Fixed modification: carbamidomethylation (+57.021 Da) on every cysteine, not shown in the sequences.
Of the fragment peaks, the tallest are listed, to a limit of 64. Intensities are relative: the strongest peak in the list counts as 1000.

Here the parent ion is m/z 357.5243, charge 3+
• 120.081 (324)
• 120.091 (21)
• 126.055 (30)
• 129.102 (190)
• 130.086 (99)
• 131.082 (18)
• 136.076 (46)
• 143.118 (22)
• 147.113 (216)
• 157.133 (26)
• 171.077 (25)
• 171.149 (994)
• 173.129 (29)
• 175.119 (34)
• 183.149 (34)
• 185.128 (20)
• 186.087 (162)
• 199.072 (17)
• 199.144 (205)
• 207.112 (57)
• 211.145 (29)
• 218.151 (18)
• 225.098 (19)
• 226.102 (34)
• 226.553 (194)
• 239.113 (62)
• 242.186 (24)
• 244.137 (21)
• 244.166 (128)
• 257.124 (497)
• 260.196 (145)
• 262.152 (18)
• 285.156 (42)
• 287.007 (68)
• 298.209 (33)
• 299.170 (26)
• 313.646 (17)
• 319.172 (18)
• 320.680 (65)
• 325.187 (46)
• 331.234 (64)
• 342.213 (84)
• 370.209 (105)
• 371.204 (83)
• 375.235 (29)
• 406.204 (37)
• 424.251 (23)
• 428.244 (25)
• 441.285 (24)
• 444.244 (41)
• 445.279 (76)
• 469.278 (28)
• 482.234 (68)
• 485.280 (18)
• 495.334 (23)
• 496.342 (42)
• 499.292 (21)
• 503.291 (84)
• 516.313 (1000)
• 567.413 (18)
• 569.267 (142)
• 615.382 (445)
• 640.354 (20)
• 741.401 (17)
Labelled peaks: y1 at 175.12 | y2 at 262.15 | y3 at 375.24 | y4 at 503.29 | y5 at 640.35 | y5^2 at 320.68 | y6 at 741.40 | y6^2 at 371.20 | y2-H2O at 244.14 | y4-H2O at 485.28 | b2-H2O at 199.07
Likeliest peptide: ESITHQISR (confidence 90%)
Modified residues: none; Precursor error: -0.5 ppm; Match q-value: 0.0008; Order not fixed by the main ion series: E1-I3
Probable second peptide in the scan: VVANAIK, charge 2, m/z 357.73; its peaks: y1 at 147.11 | b2 at 199.14 | y2 at 260.20 | y3 at 331.23 | y4 at 445.28 | y5 at 516.31 | y6 at 615.38

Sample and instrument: Sample organism: Fervidobacterium pennivorans DSM 9078. Sample conditions: strain: DSM 9078; genome: CP003260. Cleavage enzyme: trypsin. Run on Orbitrap Exploris 480.